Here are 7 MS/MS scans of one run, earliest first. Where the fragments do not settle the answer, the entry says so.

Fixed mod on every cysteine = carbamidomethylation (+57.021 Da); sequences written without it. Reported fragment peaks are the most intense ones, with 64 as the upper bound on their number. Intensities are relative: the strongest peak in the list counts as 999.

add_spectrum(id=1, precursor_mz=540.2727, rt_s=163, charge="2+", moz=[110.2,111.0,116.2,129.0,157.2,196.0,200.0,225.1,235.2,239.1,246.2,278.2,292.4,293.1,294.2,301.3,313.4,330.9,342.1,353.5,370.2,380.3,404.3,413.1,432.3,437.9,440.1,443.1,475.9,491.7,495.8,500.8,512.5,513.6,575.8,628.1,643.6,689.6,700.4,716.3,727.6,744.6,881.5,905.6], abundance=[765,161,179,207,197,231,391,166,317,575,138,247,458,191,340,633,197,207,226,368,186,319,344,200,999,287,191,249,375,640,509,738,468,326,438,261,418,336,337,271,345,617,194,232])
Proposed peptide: unidentified

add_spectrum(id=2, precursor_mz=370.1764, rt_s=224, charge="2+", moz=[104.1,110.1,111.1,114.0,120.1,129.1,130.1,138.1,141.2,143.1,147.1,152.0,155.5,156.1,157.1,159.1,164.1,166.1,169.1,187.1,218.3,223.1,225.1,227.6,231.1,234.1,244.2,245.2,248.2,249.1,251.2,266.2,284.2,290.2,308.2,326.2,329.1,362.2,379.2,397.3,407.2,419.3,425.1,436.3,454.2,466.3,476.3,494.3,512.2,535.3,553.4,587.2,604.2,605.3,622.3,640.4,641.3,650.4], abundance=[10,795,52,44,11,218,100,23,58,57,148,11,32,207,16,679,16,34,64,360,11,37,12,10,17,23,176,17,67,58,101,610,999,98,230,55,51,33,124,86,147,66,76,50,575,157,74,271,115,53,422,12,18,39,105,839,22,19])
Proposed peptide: no confident match

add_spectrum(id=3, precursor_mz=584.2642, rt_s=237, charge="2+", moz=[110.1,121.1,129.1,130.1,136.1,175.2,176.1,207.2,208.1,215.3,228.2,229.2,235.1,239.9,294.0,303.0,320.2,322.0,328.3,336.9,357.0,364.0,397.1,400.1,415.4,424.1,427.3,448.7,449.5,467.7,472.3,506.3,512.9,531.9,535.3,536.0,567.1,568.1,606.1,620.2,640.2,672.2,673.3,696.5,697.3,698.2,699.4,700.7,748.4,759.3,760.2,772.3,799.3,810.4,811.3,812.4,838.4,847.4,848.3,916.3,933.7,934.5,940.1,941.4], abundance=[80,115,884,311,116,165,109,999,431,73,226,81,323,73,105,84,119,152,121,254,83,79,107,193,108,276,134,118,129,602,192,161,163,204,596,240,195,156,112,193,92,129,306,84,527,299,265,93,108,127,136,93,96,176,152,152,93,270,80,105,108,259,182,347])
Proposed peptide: SFSSSHSLCR [fair, 75%]; other [speculative, 25%]
Annotation:
y1	175.2
y4	535.3
y5	672.2
y5^2	336.9
y6	759.3
b2	235.1
b3	322.0
a2	207.2
a3	294.0
imm. H	110.1

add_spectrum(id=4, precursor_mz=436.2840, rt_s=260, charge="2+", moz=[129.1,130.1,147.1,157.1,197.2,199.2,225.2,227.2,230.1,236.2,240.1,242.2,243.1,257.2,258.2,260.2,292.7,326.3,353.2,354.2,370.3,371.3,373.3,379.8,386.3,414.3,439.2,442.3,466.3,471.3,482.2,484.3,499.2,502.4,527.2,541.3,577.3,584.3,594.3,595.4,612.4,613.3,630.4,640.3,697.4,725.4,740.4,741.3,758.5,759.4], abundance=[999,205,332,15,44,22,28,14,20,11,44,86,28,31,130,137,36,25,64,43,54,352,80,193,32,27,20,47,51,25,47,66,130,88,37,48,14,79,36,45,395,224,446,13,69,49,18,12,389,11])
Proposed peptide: no peptide assigned

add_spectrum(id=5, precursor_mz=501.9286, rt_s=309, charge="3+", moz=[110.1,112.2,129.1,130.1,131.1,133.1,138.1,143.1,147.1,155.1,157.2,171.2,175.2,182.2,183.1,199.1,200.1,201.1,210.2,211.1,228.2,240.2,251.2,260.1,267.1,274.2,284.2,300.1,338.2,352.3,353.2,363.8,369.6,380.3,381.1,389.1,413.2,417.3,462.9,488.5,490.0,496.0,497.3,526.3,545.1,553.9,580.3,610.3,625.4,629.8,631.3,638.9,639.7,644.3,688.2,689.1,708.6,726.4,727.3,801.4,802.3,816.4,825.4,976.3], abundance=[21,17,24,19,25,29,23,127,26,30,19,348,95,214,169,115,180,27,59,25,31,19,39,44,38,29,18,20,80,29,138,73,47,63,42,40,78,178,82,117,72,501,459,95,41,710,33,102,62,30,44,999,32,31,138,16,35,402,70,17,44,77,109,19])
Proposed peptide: QVGIICGQESTRR [firm, 99%]
Elemental formula: C60H106N22O21S; Explained intensity: 55%
Annotation:
y1	175.2
y7^2	417.3
y8^2	497.3
y9^2	553.9
y10^2	610.3
y11^2	638.9
y12^2	688.2
b2	228.2
b3^2	143.1
y5-17	631.3
b2-18	210.2
b3-18	267.1
a2	200.1
y8-18^2 or y8-17^2	488.5
parent-18^3	496.0

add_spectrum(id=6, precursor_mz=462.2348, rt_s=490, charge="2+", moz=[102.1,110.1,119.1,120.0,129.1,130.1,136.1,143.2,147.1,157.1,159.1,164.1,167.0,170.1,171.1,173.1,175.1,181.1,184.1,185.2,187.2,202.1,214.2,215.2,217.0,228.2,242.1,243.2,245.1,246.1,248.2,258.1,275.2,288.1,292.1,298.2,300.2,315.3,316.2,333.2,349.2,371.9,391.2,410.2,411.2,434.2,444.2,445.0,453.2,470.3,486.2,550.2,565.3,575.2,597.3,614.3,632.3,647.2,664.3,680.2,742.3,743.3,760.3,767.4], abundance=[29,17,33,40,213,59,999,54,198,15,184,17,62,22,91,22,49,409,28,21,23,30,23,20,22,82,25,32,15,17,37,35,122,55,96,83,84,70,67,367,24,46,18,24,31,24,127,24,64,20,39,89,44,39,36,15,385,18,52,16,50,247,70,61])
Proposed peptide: YQGLEWK [fair, 80%]; other [speculative, 20%]
Annotation:
y1	147.1
y2	333.2
y4	575.2
y4^2	288.1
y5	632.3
b2	292.1
b3	349.2
y1-18	129.1
y5-18	614.3
y6-18	742.3
y6-17	743.3
b2-17	275.2
a4	434.2
b4-18 or y3-18	444.2
parent-18^2	453.2
imm. W	159.1

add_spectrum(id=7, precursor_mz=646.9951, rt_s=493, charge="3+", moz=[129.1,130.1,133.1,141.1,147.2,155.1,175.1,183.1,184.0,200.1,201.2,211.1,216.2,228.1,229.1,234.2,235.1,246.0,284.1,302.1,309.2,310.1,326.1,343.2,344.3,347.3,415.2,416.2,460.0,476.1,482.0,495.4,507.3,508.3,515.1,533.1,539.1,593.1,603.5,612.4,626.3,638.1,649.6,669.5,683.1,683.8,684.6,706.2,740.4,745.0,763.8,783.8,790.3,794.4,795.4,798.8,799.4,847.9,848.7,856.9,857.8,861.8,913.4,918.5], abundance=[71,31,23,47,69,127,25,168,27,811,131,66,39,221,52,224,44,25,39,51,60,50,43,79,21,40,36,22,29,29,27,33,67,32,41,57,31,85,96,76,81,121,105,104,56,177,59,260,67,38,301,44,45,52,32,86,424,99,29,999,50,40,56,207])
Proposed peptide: NLDADLLRPHASECISK [firm, 99%]
Elemental formula: C81H135N25O28S; Explained intensity: 52%
Annotation:
y1	147.2
y2	234.2
y3	347.3
y4	507.3
y7	794.4
y10^2	593.1
y11^2	649.6
y12^2	706.2
y13^2	763.8
y14^2	798.8
y15^2	856.9
b2	228.1
b3	343.2
y2-18	216.2
b3-17	326.1
a2	200.1
y7 isotope	795.4

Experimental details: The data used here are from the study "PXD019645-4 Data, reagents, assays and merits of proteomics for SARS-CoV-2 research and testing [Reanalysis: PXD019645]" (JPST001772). Digest: trypsin. Mass spectrometer: Orbitrap Fusion Lumos. Low-resolution MS/MS; allow 0.5 m/z on fragment masses.